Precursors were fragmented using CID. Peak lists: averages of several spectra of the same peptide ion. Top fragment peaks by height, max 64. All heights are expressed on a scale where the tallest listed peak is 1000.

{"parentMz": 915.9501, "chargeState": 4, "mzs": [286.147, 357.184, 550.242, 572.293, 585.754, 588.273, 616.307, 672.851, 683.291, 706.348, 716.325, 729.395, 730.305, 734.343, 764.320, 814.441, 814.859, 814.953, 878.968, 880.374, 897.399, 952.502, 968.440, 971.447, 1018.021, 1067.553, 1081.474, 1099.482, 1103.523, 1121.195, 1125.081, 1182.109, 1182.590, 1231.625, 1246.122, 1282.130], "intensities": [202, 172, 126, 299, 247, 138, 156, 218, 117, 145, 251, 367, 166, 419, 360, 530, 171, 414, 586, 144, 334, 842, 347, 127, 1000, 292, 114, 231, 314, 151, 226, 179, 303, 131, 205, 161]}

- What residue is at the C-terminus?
  Lysine, K.

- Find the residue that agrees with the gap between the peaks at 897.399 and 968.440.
  The distance between the peaks is 71.041, which fits the residue mass of alanine (A), 71.037.

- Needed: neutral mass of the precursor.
  It comes to 3659.771 Da, via (m/z − 1.00728) × 4.

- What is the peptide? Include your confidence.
  * VWAETFYAMAENNVMFEGILLKPSM[Oxidation]VTPGAEAK (very high)

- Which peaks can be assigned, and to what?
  [(1018.021, "y19^2"), (952.502, "y18^2"), (878.968, "y17^2"), (814.441, "y16^2"), (734.343, "b6"), (814.953, "y16^2 iso1"), (729.395, "y14^2"), (968.440, "b8"), (897.399, "b7"), (1103.523, "y11"), (572.293, "y6"), (1067.553, "y20^2"), (716.325, "b6-H2O"), (1099.482, "b9"), (672.851, "y13^2"), (1246.122, "y23^2"), (286.147, "b2"), (357.184, "b3"), (616.307, "y12^2"), (706.348, "a6"), (1231.625, "y12"), (1081.474, "b9-H2O")]

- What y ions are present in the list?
  y6, y11, y12, y13, y14, y16, y17, y18, y19, y20 and y23.

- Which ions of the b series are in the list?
  b2, b3, b6, b7, b8 and b9.